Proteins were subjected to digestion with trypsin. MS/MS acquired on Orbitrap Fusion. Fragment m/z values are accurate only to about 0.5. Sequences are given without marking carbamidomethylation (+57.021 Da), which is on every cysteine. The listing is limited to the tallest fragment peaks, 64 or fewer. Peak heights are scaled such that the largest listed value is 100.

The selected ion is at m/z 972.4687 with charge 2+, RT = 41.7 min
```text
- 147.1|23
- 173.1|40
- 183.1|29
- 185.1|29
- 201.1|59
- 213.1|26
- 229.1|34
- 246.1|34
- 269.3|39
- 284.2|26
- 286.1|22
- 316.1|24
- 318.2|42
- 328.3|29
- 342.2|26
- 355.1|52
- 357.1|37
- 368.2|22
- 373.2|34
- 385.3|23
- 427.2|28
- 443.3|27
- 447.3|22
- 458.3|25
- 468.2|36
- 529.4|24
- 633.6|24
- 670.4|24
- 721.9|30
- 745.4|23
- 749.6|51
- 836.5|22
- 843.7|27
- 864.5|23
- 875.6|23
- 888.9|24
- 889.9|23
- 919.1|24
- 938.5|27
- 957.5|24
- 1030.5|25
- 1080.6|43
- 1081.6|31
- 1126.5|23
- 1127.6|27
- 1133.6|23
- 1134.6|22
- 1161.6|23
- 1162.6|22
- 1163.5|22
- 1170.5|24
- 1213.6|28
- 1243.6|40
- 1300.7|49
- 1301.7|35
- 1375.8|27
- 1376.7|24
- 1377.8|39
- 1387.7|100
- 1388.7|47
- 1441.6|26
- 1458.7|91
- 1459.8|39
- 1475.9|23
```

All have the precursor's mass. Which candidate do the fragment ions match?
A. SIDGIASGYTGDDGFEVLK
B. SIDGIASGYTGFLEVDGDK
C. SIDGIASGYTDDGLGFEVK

C fits best.

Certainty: near certain, 99%
Peaks accounted for:
147.1: y1
173.1: a2
183.1: b2-H2O
201.1: b2
246.1: y2
316.1: b3
355.1: b4-H2O
373.2: b4
458.3: a5
468.2: b5-H2O
529.4: a6
749.6: y7
836.5: a9
864.5: y8 or b9
1080.6: y10
1081.6: y10 isotope
1243.6: y11
1300.7: y12
1301.7: y12 isotope
1387.7: y13
1388.7: y13 isotope
1441.6: y14-NH3
1458.7: y14
1459.8: y14 isotope